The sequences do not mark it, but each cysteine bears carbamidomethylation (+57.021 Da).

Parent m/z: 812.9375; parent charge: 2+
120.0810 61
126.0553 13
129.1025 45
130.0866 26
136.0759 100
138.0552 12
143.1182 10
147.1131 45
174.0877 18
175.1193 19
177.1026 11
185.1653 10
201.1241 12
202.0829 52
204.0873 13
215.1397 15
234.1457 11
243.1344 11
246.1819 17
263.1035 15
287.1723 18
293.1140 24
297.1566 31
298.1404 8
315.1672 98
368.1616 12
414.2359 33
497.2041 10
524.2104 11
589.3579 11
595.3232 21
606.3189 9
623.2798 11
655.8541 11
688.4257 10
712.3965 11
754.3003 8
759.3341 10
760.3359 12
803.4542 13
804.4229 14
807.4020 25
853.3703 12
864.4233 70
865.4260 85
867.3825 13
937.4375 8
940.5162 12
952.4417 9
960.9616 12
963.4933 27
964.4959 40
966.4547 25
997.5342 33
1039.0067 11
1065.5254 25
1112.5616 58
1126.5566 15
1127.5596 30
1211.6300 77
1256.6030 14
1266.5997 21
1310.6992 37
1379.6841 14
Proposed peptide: NSLVVDGHDVTELVK (99%)
Modifications: none
Chemical formula: C70H117N19O25
Calculated mass: 1623.8468 Da
Share of listed intensity explained: 49%
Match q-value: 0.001
Protein: transketolase (692848, Q2F645)
Protein positions: 209-223
Precursor neutral mass: 1623.860 Da
Order not fixed by the main ion series: N1-S2, T11-E12
Assigned peaks: y1 at 147.1131; y2 at 246.1819; y5 at 589.3579; y6 at 688.4257; y7 at 803.4542; y8 at 940.5162; y9 at 997.5342; y10 at 1112.5616; y11 at 1211.6300; y11^2 at 606.3189; y12 at 1310.6992; y12^2 at 655.8541; y13^2 at 712.3965; b2 at 202.0829; b3 at 315.1672; b4 at 414.2359; b9 at 937.4375; b12 at 1266.5997; b13 at 1379.6841; y1-18 at 129.1025; y1-17 at 130.0866; b3-18 at 297.1566; b3-17 at 298.1404; a2 at 174.0877; a3 at 287.1723; precursor-17^2 at 804.4229; internal-SL at 201.1241; internal-EL-28 at 215.1397; internal-EL at 243.1344

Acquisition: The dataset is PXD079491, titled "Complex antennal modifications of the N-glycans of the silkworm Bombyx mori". This sample is of Bombyx mori origin. The sample: extract: HILIC glycopeptide enrichment, trypsin in-solution digest. Protease: trypsin. The measurements used Q Exactive HF as the mass spectrometer and HCD for fragmentation.